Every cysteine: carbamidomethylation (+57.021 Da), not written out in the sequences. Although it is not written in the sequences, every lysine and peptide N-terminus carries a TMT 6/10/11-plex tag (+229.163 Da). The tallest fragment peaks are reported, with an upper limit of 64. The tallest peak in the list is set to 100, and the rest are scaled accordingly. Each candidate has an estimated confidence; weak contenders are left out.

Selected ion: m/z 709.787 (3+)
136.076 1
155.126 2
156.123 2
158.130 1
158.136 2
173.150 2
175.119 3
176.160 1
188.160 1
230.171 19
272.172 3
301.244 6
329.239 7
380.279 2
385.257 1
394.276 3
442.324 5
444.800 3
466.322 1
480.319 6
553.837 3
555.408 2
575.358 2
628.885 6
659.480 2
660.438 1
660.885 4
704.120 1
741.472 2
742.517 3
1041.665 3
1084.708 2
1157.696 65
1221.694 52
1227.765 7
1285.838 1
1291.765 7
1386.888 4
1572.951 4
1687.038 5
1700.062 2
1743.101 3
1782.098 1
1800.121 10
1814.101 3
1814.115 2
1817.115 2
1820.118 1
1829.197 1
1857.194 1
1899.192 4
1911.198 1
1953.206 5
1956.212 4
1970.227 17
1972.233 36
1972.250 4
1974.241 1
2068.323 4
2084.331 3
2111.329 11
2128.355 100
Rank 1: VLLGETGKEKLPR - 0.90
Chemical formula: C88[13C]12H174N21[15N]3O25
Intensity explained: 14%
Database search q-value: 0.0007
Protein: Small ribosomal subunit protein uS17 (RPS11, P62280)
Position in protein: 23-35
Observed mass: 2126.339 Da
Order not shown by the fragments: G4-E5, G7-E9
Ion assignments:
136.076 1 none
155.126 2 none
156.123 2 none
158.130 1 none
158.136 2 none
173.150 2 none
175.119 3 y1
176.160 1 none
188.160 1 none
230.171 19 whole tag
272.172 3 y2
301.244 6 a1
329.239 7 b1
380.279 2 none
385.257 1 y3
394.276 3 none
442.324 5 b2
444.800 3 none
466.322 1 none
480.319 6 none
553.837 3 none
555.408 2 b3
575.358 2 none
628.885 6 none
659.480 2 none
660.438 1 none
660.885 4 none
704.120 1 p-NH3+++
741.472 2 b5
742.517 3 y4
1041.665 3 none
1084.708 2 none
1157.696 65 none
1221.694 52 none
1227.765 7 none
1285.838 1 y7
1291.765 7 none
1386.888 4 y8
1572.951 4 y10
1687.038 5 none
1700.062 2 none
1743.101 3 b10
1782.098 1 y12-NH3
1800.121 10 none
1814.101 3 none
1814.115 2 none
1817.115 2 none
1820.118 1 none
1829.197 1 none
1857.194 1 none
1899.192 4 none
1911.198 1 none
1953.206 5 none
1956.212 4 none
1970.227 17 none
1972.233 36 none
1972.250 4 none
1974.241 1 none
2068.323 4 none
2084.331 3 none
2111.329 11 none
2128.355 100 none

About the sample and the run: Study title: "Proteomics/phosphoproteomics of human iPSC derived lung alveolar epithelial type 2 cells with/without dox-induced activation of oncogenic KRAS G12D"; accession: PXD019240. The sample under study is from Homo sapiens. Enzyme: trypsin. Acquired on Q Exactive HF-X. Where isotope peaks gave a fragment's charge, it was converted to its singly charged m/z.